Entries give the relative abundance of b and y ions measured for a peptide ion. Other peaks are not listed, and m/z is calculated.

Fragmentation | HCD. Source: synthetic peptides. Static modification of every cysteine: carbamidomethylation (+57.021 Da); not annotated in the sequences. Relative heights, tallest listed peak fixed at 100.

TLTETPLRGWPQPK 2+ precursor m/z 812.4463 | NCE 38
Mz 147.113; abundance 24; ion y1
Mz 215.139; abundance 37; ion b2
Mz 244.166; abundance 100; ion y2
Mz 469.277; abundance 17; ion y4
Mz 546.277; abundance 6; ion b5
Mz 655.356; abundance 5; ion y5
Mz 969.536; abundance 9; ion b9
Mz 1078.616; abundance 33; ion y9
Mz 1155.616; abundance 15; ion b10
Mz 1179.663; abundance 14; ion y10
Mz 1308.706; abundance 18; ion y11
Mz 1380.727; abundance 19; ion b12
Mz 1409.754; abundance 23; ion y12

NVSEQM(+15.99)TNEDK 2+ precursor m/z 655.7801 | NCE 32
Mz 147.113; abundance 13; ion y1
Mz 214.119; abundance 43; ion b2
Mz 262.140; abundance 10; ion y2
Mz 301.151; abundance 11; ion b3
Mz 606.273; abundance 16; ion y5
Mz 753.308; abundance 10; ion y6
Mz 881.367; abundance 13; ion y7
Mz 1010.410; abundance 9; ion y8
Mz 1097.442; abundance 100; ion y9

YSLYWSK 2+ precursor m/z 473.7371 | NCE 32
Mz 147.113; abundance 21; ion y1
Mz 234.145; abundance 83; ion y2
Mz 251.103; abundance 37; ion b2
Mz 348.689; abundance 2; ion y5++
Mz 364.187; abundance 38; ion b3
Mz 420.224; abundance 100; ion y3
Mz 527.250; abundance 1; ion b4
Mz 583.287; abundance 67; ion y4
Mz 696.372; abundance 55; ion y5
Mz 713.329; abundance 1; ion b5
Mz 783.404; abundance 89; ion y6
Mz 800.361; abundance 1; ion b6

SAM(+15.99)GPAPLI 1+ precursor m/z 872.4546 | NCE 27
Mz 159.076; abundance 1; ion b2
Mz 245.186; abundance 2; ion y2
Mz 306.112; abundance 7; ion b3
Mz 342.239; abundance 100; ion y3
Mz 363.133; abundance 13; ion b4
Mz 413.276; abundance 4; ion y4
Mz 460.186; abundance 9; ion b5
Mz 510.329; abundance 34; ion y5
Mz 531.223; abundance 78; ion b6
Mz 567.350; abundance 41; ion y6
Mz 628.276; abundance 9; ion b7
Mz 714.385; abundance 27; ion y7
Mz 741.360; abundance 55; ion b8
Mz 785.423; abundance 2; ion y8

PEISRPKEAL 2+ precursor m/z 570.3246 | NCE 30
Mz 132.102; abundance 16; ion y1
Mz 203.139; abundance 14; ion y2
Mz 227.103; abundance 96; ion b2
Mz 340.187; abundance 17; ion b3
Mz 404.737; abundance 8; ion b7++
Mz 427.219; abundance 6; ion b4
Mz 457.277; abundance 6; ion y8++
Mz 469.259; abundance 36; ion b8++
Mz 504.777; abundance 68; ion b9++
Mz 521.798; abundance 15; ion y9++
Mz 557.329; abundance 13; ion y5
Mz 583.320; abundance 19; ion b5
Mz 713.430; abundance 9; ion y6
Mz 800.462; abundance 50; ion y7
Mz 808.468; abundance 18; ion b7
Mz 913.547; abundance 100; ion y8
Mz 937.510; abundance 14; ion b8
Mz 1042.589; abundance 61; ion y9

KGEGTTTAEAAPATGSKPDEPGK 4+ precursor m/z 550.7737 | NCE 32
Mz 147.113; abundance 3; ion y1
Mz 186.124; abundance 1; ion b2
Mz 204.134; abundance 2; ion y2
Mz 301.187; abundance 20; ion y3
Mz 315.166; abundance 3; ion b3
Mz 321.658; abundance 2; ion y6++
Mz 338.169; abundance 1; ion b7++
Mz 372.188; abundance 1; ion b4
Mz 373.688; abundance 1; ion b8++
Mz 385.706; abundance 1; ion y7++
Mz 395.203; abundance 30; ion y12+++
Mz 418.882; abundance 2; ion y13+++
Mz 430.230; abundance 4; ion y4
Mz 438.209; abundance 7; ion b9++
Mz 457.733; abundance 2; ion y9++
Mz 473.235; abundance 4; ion b5
Mz 473.727; abundance 4; ion b10++
Mz 508.256; abundance 15; ion y10++
Mz 509.246; abundance 2; ion b11++
Mz 509.255; abundance 2; ion y16+++
Mz 520.262; abundance 1; ion b17+++
Mz 543.775; abundance 12; ion y11++
Mz 545.257; abundance 2; ion y5
Mz 574.283; abundance 8; ion b6
Mz 592.301; abundance 100; ion y12++
Mz 610.302; abundance 1; ion y19+++
Mz 627.820; abundance 22; ion y13++
Mz 629.309; abundance 1; ion y20+++
Mz 642.309; abundance 10; ion y6
Mz 663.338; abundance 20; ion y14++
Mz 675.331; abundance 15; ion b7
Mz 727.860; abundance 13; ion y15++
Mz 746.368; abundance 17; ion b8
Mz 763.378; abundance 4; ion y16++
Mz 770.404; abundance 2; ion y7
Mz 813.902; abundance 1; ion y17++
Mz 875.411; abundance 17; ion b9
Mz 914.458; abundance 6; ion y9
Mz 946.448; abundance 10; ion b10
Mz 1015.505; abundance 7; ion y10
Mz 1017.485; abundance 4; ion b11
Mz 1086.543; abundance 3; ion y11
Mz 1183.595; abundance 5; ion y12

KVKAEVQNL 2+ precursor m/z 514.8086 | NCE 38
Mz 132.102; abundance 60; ion y1
Mz 228.171; abundance 42; ion b2
Mz 246.145; abundance 75; ion y2
Mz 278.676; abundance 4; ion b5++
Mz 328.211; abundance 37; ion b6++
Mz 356.266; abundance 30; ion b3
Mz 374.203; abundance 7; ion y3
Mz 392.240; abundance 15; ion b7++
Mz 427.303; abundance 21; ion b4
Mz 449.261; abundance 5; ion b8++
Mz 556.345; abundance 73; ion b5
Mz 655.414; abundance 100; ion b6
Mz 783.472; abundance 83; ion b7
Mz 801.446; abundance 15; ion y7
Mz 897.515; abundance 21; ion b8
Mz 900.515; abundance 4; ion y8

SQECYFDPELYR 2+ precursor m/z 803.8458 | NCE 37
Mz 175.119; abundance 9; ion y1
Mz 216.098; abundance 26; ion b2
Mz 338.182; abundance 5; ion y2
Mz 345.140; abundance 8; ion b3
Mz 451.266; abundance 10; ion y3
Mz 505.171; abundance 1; ion b4
Mz 580.309; abundance 1; ion y4
Mz 668.234; abundance 1; ion b5
Mz 677.362; abundance 100; ion y5
Mz 792.389; abundance 5; ion y6
Mz 939.457; abundance 7; ion y7
Mz 1102.520; abundance 6; ion y8
Mz 1262.551; abundance 4; ion y9
Mz 1391.594; abundance 4; ion y10

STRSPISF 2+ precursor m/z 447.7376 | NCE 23
Mz 166.086; abundance 42; ion y1
Mz 189.087; abundance 1; ion b2
Mz 253.118; abundance 80; ion y2
Mz 265.140; abundance 6; ion b5++
Mz 321.682; abundance 4; ion b6++
Mz 345.188; abundance 2; ion b3
Mz 365.198; abundance 13; ion b7++
Mz 366.202; abundance 1; ion y3
Mz 432.220; abundance 2; ion b4
Mz 463.255; abundance 1; ion y4
Mz 529.273; abundance 1; ion b5
Mz 550.287; abundance 1; ion y5
Mz 642.357; abundance 100; ion b6
Mz 706.388; abundance 3; ion y6
Mz 729.389; abundance 46; ion b7
Mz 807.436; abundance 1; ion y7